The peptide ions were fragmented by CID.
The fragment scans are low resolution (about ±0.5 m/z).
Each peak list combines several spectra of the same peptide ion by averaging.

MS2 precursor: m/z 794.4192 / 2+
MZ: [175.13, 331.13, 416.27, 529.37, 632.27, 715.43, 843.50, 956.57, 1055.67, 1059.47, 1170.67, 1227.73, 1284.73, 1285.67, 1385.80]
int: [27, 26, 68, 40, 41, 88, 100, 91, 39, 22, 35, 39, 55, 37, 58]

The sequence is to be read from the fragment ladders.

The neutral mass calculated from the precursor m/z 794.4192 and charge 2+ is 1586.824 Da.

The y series goes from the C-terminus, and its starting value is water plus a proton (19.018):
y? 416.27: +397.25 = residues left unassigned
y? 529.37: +113.10 = L/I
y? 715.43: +186.06 = W
y? 843.50: +128.07 = K/Q
y? 956.57: +113.07 = L/I
y? 1055.67: +99.10 = V
y? 1170.67: +115.00 = D
y? 1227.73: +57.06 = G
y? 1284.73: +57.00 = G
y? 1385.80: +101.07 = T
MH+ - last y ion: 202.03 = a gap consistent with A + M, or C + V, or D + S, or T + T

b-ion series, N-terminus onward, starting at 1.007 (a proton):
b? 632.27: +631.26 = residues left unassigned
b? 1059.47: +427.20 = residues left unassigned

Together the steps give (202.03 Da)TGGDVL(K/Q)WL(397.25 Da), with each open stretch written as its mass. I and L are not distinguished.

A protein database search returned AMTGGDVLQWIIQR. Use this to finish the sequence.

202.03 Da is AM, whose residues add up to 202.078.
397.25 Da is IQR, whose residues add up to 397.244.
Whole peptide: calculated 1586.824 Da, measured 1586.824.

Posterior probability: 99%
Peak annotations: 175.13 [y1 or a2], 416.27 [y3], 529.37 [y4], 632.27 [b7], 715.43 [y5], 843.50 [y6], 956.57 [y7], 1055.67 [y8], 1059.47 [b10], 1170.67 [y9], 1227.73 [y10], 1284.73 [y11], 1385.80 [y12]